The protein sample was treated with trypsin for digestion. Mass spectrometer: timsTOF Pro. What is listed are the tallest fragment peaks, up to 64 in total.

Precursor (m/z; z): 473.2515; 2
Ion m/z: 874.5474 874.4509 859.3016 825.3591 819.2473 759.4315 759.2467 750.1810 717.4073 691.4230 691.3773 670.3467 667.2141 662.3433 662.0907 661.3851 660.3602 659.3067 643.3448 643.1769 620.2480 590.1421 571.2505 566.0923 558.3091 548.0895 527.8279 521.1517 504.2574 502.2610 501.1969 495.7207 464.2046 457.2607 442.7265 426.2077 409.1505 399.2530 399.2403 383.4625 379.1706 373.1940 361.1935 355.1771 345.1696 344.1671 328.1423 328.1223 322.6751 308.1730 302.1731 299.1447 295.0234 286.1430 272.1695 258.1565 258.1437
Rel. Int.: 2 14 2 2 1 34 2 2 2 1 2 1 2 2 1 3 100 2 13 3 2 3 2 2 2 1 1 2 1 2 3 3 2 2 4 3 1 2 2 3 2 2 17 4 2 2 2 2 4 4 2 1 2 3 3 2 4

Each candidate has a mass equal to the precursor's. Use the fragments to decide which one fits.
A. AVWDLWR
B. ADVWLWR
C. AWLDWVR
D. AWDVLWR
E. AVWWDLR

(B)
b and y ions matched in the spectrum: 2 for A, 5 for B, 1 for C, 2 for D and 1 for E.

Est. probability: 95%
Peak identities: 361.1935 y2 | 660.3602 y4 | 759.4315 y5 | 874.4509 y6 | 286.1430 b3 | 344.1671 y2-17 | 457.2607 y3-17 | 643.3448 y4-17 | 258.1437 a3 | 399.2403 int. VWL